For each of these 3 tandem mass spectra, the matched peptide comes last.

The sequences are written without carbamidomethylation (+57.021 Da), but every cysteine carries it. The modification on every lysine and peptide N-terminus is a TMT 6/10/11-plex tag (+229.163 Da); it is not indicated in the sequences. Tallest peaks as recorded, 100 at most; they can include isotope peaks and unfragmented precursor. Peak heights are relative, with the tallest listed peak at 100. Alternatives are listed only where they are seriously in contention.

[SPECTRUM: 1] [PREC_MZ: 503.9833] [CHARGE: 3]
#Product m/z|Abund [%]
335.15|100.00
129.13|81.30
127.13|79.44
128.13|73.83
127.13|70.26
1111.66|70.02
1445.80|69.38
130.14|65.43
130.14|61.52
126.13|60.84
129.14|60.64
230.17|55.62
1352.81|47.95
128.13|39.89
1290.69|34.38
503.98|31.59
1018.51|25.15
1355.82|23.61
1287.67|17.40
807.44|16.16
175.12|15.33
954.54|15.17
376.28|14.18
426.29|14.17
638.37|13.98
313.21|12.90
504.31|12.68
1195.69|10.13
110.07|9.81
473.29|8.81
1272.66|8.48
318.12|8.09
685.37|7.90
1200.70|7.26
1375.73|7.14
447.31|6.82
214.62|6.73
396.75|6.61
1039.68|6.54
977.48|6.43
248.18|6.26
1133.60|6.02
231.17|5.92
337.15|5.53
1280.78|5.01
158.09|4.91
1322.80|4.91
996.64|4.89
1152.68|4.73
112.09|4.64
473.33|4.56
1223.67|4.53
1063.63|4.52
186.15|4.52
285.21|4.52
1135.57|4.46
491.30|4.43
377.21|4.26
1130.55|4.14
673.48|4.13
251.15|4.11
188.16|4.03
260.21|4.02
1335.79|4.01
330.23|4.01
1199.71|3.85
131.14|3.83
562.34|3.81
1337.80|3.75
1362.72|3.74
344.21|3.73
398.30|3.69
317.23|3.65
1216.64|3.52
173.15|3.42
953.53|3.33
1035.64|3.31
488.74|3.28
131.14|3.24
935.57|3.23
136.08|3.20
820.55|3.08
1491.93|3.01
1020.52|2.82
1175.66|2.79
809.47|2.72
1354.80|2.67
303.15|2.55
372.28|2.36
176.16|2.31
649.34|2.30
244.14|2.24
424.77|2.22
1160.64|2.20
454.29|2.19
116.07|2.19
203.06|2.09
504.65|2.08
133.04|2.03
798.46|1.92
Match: NKFSQAK
Certainty: fairly confident
Bond coverage: 6 of 6 | Species: Homo sapiens | Observed mass: 1508.928 Da | Order not fixed by the main ion series: none
Peak assignments:
126.13 reporter
127.13 reporter
127.13 reporter
128.13 reporter
128.13 reporter
129.13 reporter
129.14 reporter
130.14 reporter
130.14 reporter
131.14 reporter
131.14 reporter
230.17 intact tag
231.17 intact tag 13C
344.21 b1
376.28 y1
424.77 b3(2+)
447.31 y2
503.98 prec(3+)
504.31 prec(3+) 13C
504.65 prec(3+) 13C2
673.48 a2
809.47 y5
820.55 a3
935.57 b4
1035.64 a5
1063.63 b5

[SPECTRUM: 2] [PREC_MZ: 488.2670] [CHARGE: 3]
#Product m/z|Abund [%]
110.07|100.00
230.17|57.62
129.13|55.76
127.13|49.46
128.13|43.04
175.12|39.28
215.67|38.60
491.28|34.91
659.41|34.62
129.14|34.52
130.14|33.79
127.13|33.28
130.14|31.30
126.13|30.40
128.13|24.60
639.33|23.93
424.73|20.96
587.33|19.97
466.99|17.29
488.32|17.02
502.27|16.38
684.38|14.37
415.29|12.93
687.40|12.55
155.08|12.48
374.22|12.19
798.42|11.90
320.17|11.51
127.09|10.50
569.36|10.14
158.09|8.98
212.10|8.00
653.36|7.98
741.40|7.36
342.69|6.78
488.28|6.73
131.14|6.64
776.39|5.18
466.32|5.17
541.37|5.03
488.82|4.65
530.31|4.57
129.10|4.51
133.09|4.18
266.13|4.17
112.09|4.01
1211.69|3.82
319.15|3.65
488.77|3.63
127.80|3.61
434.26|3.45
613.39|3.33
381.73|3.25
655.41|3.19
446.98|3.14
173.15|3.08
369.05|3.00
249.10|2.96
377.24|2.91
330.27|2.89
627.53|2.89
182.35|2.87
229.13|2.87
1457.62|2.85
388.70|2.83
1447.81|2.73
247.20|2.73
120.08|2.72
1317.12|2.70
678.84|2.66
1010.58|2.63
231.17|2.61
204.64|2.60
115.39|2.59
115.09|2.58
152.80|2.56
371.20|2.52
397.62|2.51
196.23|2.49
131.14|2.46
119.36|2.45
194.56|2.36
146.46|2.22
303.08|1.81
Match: FGGPVHHQAQR
Certainty: confident
Bond coverage: 8 of 10 | Species: Homo sapiens | Observed mass: 1461.779 Da | Order not fixed by the main ion series: P4-V5, A9-Q10
Peak assignments:
110.07 imm H
112.09 imm R-NH3
120.08 imm F
126.13 reporter
127.09 internal GP-CO
127.13 reporter
127.13 reporter
128.13 reporter
128.13 reporter
129.13 reporter
129.14 reporter
130.14 reporter
130.14 reporter
131.14 reporter
131.14 reporter
155.08 internal GP
158.09 y1-NH3
175.12 y1
212.10 internal GGP
230.17 intact tag
231.17 intact tag 13C
266.13 internal HQ
320.17 y5(2+)
374.22 y3
377.24 b1
388.70 y6(2+)
434.26 b2
491.28 b3
502.27 y4
639.33 y5
659.41 a5
687.40 b5
776.39 y6

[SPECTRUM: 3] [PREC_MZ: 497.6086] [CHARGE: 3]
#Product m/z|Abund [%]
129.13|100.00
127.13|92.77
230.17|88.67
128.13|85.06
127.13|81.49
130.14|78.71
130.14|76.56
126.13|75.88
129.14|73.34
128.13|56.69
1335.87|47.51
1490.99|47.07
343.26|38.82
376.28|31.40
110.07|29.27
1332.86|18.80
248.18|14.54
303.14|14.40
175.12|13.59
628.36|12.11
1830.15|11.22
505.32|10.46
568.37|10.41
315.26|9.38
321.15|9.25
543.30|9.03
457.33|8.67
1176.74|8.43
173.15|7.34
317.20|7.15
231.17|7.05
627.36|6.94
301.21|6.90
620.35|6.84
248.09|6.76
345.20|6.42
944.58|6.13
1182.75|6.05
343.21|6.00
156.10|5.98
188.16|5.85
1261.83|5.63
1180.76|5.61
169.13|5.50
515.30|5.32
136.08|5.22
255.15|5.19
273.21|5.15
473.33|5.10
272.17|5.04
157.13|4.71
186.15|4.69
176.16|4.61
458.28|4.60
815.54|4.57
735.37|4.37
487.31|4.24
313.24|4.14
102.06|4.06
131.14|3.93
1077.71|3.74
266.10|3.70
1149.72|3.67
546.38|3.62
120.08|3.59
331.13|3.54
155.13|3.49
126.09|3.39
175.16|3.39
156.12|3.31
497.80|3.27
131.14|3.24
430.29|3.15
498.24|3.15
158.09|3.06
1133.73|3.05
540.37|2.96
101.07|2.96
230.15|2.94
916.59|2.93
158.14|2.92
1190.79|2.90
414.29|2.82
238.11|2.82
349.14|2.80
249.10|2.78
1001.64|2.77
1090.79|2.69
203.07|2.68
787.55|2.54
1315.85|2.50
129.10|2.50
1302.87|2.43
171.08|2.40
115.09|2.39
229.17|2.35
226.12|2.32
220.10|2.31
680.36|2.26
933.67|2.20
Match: LPQTSDDEK
Certainty: confident
Bond coverage: 6 of 8 | Species: Homo sapiens | Observed mass: 1489.804 Da | Order not fixed by the main ion series: P2-Q3, T4-S5
Peak assignments:
101.07 imm Q
102.06 imm E
126.13 reporter
127.13 reporter
127.13 reporter
128.13 reporter
128.13 reporter
129.13 reporter
129.14 reporter
130.14 reporter
130.14 reporter
131.14 reporter
131.14 reporter
230.17 intact tag
231.17 intact tag 13C
315.26 a1
343.26 b1
376.28 y1
487.31 y2-H2O
505.32 y2
540.37 a3
568.37 b3
620.35 y3
735.37 y4

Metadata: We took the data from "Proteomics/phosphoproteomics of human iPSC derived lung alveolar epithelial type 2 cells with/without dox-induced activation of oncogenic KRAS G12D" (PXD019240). The sample is from Homo sapiens. Digested with trypsin. The data come from Q Exactive HF-X. Multiply charged fragments may be listed at their singly charged m/z, since the data were charge-deconvoluted.